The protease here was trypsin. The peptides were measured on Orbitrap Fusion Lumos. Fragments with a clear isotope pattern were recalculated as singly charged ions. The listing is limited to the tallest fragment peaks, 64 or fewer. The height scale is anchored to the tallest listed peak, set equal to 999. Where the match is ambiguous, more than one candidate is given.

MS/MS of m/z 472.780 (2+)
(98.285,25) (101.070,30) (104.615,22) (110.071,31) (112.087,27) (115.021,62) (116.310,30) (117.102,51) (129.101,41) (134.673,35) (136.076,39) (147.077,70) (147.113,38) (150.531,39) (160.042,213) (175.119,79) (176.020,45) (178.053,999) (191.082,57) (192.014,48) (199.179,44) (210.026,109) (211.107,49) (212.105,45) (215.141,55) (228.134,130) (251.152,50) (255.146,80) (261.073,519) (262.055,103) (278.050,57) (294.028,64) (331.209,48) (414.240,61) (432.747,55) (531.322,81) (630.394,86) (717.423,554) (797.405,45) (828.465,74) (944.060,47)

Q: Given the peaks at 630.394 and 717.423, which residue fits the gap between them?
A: The observed gap, 87.029, agrees with the residue mass of serine (S), 87.032.

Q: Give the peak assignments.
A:
* 175.119 = y1 +R
* 331.209 = y3 +VG
* 531.322 = y5 +TV
* 630.394 = y6 +V
* 717.423 = y7 +S
* 228.134 = b2 +VQ
* 414.240 = b4 +SV
* 828.465 = y8-NH3
* 211.107 = b2-NH3
* 101.070 = imm. Q
* 112.087 = imm. R-NH3

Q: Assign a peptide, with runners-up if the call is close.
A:
* VQSVTVVGR 0.98

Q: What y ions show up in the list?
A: y1, y3, y5, y6 and y7.

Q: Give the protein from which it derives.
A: EG:22E5.5 protein (EG:22E5.5, Q7K7B5), residues 413 to 421 (not unique: other genes encoding it, 1).

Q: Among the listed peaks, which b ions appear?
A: b2 and b4.

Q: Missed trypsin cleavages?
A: No site was missed.